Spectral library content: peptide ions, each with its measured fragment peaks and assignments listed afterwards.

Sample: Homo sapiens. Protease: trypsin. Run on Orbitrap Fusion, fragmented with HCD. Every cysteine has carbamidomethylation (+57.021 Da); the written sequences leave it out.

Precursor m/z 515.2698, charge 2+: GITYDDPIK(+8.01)
120.081 / 46 | 129.103 / 12 | 136.076 / 10 immonium Y | 143.118 / 100 a2 | 155.127 / 17 y1
171.112 / 19 b2 | 183.149 / 10 | 198.088 / 13 | 210.025 / 53 | 212.022 / 10
216.114 / 15 | 221.128 / 41 | 237.123 / 25 | 311.171 / 17 | 351.240 / 23
365.264 / 53 y3 | 423.260 / 10 | 424.260 / 22 | 448.286 / 11 | 480.296 / 15 y4
481.281 / 77 | 486.295 / 13 | 506.323 / 12 | 529.811 / 24 | 560.307 / 13
565.324 / 23 | 595.319 / 25 y5 | 598.406 / 32 | 624.305 / 10 | 654.379 / 24
700.469 / 16 | 701.470 / 92 | 710.456 / 33 | 758.374 / 36 y6 | 759.393 / 18
779.448 / 14 | 780.452 / 31 | 786.421 / 23 | 847.516 / 14 | 859.432 / 74 y7
Estimated confidence: very strong

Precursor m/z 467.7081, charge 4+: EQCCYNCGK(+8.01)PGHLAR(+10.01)
129.066 / 26 | 133.043 / 23 immonium C(cam) | 136.076 / 36 immonium Y | 137.103 / 7 | 137.116 / 27
145.061 / 8 | 155.127 / 19 | 178.065 / 11 | 185.128 / 11 y1 | 194.139 / 7 int. GK(+8.01)
212.102 / 6 | 240.098 / 16 b2-18 | 253.657 / 8 y4(2+) | 256.164 / 7 y2 | 268.211 / 9
296.106 / 12 | 321.068 / 6 int. CC | 330.695 / 25 y6(2+) | 339.248 / 10 | 369.248 / 14 y3
383.101 / 6 | 386.708 / 14 | 400.129 / 13 b3-18 | 427.260 / 7 y8(2+) | 458.733 / 6
502.311 / 11 | 506.305 / 9 y4 | 507.273 / 16 y9(2+) | 555.782 / 6 y10-17(2+) | 563.328 / 15 y5
564.296 / 16 y10(2+) | 589.345 / 25 | 645.833 / 8 y11(2+) | 659.385 / 6 | 660.383 / 100 y6
703.387 / 26 | 704.380 / 9 | 773.393 / 6 | 790.418 / 44 | 853.516 / 11 y8
Estimated confidence: very strong

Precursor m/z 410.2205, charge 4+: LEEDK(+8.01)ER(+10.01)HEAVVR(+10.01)
120.080 / 44 | 129.102 / 79 | 130.086 / 40 | 133.127 / 57 | 136.076 / 59
137.116 / 100 | 142.462 / 28 | 142.475 / 28 | 142.606 / 29 | 142.620 / 29
147.112 / 30 | 151.137 / 27 | 175.119 / 33 | 183.014 / 37 | 185.127 / 65 y1
187.144 / 31 | 199.182 / 35 | 201.122 / 32 | 242.473 / 25 | 251.070 / 26
278.192 / 36 | 284.196 / 39 y2 | 353.174 / 29 | 391.191 / 33 | 401.710 / 35
454.302 / 53 y4 | 502.925 / 39 | 508.280 / 49 y8(2+) | 509.246 / 30 | 526.262 / 49
574.259 / 36 | 576.336 / 42 y9(2+) | 594.309 / 85 | 604.307 / 59 | 619.426 / 29
633.301 / 71 | 633.853 / 46 y10(2+) | 688.297 / 33 | 719.335 / 50 | 1361.663 / 36
Estimated confidence: very strong

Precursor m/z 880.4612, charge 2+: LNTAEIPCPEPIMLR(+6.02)
120.080 / 4 | 136.076 / 17 | 147.112 / 4 | 159.092 / 4 | 173.456 / 6
193.097 / 4 | 198.088 / 12 int. NT-18 | 210.024 / 9 | 211.009 / 4 | 216.097 / 4 int. NT
228.135 / 6 b2 | 254.204 / 4 | 302.134 / 6 int. TAE | 329.180 / 6 b3 | 351.166 / 10
400.222 / 4 b4 | 414.176 / 4 | 416.178 / 6 int. NTAE | 432.259 / 6 | 511.251 / 7 b5-18
512.235 / 5 b5-17 | 528.807 / 4 | 529.259 / 8 b5 | 569.323 / 19 | 635.400 / 8 y5
682.401 / 5 | 783.453 / 7 | 809.909 / 4 | 861.495 / 16 y7 | 905.418 / 4
946.509 / 13 | 1047.564 / 15 | 1093.548 / 6 | 1118.580 / 100 y9 | 1148.606 / 15
1231.666 / 8 y10 | 1257.678 / 6 | 1295.673 / 11 | 1360.719 / 6 y11 | 1382.714 / 12
Estimated confidence: very strong